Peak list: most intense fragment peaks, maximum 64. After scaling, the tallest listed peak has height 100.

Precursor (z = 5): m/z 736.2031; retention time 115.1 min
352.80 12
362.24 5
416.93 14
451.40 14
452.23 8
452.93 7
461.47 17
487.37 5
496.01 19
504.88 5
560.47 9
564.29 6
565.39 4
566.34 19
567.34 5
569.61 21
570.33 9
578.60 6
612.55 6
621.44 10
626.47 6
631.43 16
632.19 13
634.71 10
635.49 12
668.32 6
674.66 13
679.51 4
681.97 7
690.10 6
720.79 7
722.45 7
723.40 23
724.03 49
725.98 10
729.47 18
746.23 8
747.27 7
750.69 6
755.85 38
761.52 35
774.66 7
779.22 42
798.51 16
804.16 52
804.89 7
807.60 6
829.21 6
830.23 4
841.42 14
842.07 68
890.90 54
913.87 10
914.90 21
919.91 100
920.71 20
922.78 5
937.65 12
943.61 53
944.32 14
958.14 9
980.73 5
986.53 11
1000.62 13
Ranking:
  (+304.21)-GTTGTQASFLQLFEGDDHK(+304.21)VEQLDK(+304.21), probability 0.99
PTMs: a TMTpro tag on the N-terminus, a TMTpro tag on K19 and a TMTpro tag on K25
Molecular formula: C144[13C]21H261N35[15N]6O52
Theoretical neutral mass: 3675.9566 Da
Bonds covered: 15 of 24
Protein's organism: Homo sapiens
Measured neutral mass: 3675.979 Da
Stretches of unproven order: F9-L10, E14-E21
Marked peaks:
b1: 362.24
y1: 451.40
b3: 564.29
y2: 566.34
y2 iso1: 567.34
b4: 621.44
y12+++: 674.66
y3: 679.51
b5: 722.45
b12++: 755.85
y14+++: 761.52
y15+++: 804.16
y4: 807.60
y17+++: 890.90
y18+++: 919.91
y19+++: 943.61

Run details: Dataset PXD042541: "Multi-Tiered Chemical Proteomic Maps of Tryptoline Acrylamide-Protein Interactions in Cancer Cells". Organism of origin: Homo sapiens. Sample conditions: strain: Ramos; material: cells. Digested with trypsin. The data were collected using CID fragmentation. Expect fragment mass errors of up to 0.5 m/z.